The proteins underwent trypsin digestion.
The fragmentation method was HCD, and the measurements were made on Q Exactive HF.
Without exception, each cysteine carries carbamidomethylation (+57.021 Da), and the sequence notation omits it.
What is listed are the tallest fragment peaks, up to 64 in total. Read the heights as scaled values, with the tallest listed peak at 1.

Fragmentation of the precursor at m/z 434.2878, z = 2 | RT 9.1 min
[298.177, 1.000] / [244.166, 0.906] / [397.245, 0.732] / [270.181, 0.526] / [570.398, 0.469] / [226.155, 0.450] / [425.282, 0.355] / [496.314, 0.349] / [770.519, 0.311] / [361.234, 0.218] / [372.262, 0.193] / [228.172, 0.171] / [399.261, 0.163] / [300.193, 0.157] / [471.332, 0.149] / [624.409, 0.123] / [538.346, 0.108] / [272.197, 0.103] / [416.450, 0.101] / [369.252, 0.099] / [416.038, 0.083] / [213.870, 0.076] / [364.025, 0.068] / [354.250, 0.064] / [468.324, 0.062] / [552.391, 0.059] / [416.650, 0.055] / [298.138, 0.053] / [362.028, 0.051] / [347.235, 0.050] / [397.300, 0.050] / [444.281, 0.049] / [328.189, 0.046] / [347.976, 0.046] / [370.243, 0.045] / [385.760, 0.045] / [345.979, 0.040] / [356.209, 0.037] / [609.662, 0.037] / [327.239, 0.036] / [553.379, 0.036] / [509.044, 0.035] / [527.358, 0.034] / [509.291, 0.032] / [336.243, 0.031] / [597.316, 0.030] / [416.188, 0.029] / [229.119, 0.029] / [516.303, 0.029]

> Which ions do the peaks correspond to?
b2 = 298.177, y2 = 244.166, b3 = 397.245, a2 = 270.181, y5 = 570.398, y2-H2O = 226.155, prec-H2O^2 = 425.282, b4 = 496.314, y6 = 770.519, b6^2 = 361.234, y3 = 372.262, internal VK = 228.172, internal K[Lactyl]VV = 399.261, internal K[Lactyl]V = 300.193, y4 = 471.332, b5 = 624.409, internal K[Lactyl]V-CO = 272.197, a3 = 369.252, y3-H2O = 354.250, y6^2 = 385.760, internal VVK = 327.239, internal K[Lactyl]VVK = 527.358

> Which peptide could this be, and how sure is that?
PK[Lactyl]VVKPK
Assignment confidence: probable